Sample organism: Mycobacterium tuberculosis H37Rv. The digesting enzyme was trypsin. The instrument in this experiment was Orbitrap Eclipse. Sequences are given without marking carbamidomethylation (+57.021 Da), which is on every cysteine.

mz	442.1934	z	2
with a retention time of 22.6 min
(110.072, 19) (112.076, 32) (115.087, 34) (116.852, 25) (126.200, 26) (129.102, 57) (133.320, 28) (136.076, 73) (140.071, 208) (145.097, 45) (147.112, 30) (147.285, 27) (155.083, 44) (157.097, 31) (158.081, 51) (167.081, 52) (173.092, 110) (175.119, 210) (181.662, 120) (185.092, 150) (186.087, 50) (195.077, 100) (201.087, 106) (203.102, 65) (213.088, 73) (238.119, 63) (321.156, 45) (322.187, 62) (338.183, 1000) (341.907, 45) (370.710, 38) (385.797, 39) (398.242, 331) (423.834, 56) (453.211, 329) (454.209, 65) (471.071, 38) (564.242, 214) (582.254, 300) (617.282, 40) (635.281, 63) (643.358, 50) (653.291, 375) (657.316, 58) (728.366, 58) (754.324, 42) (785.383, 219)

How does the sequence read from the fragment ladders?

A neutral mass of 882.372 Da follows from the precursor at m/z 442.1934 with charge 2+.

From a start of water plus a proton (19.018), the y ions read from the C-terminal end:
y1 175.119: +156.101 = R
y2 338.183: +163.064 = Y
y3 453.211: +115.028 = D
y4 582.254: +129.043 = E
y5 653.291: +71.037 = A
Between the last y ion and the whole peptide (MH+): 230.09 = a gap consistent with E + T

Partial sequence: (230.09 Da)AEDYR.

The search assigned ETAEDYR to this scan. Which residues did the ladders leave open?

230.09: ET, 230.090 by calculation
Its calculated mass is 882.372 Da, and the precursor gives 882.372.

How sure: 99%
Peak annotations: 338.183 (y2), 653.291 (y5), 453.211 (y3), 582.254 (y4), 564.242 (y4-H2O), 175.119 (y1), 173.092 (internal TA), 201.087 (internal AE), 136.076 (imm(Y)), 213.088 (b2-H2O), 203.102 (a2), 635.281 (y5-H2O), 145.097 (internal TA-CO), 321.156 (y2-NH3), 155.083 (internal TA-H2O)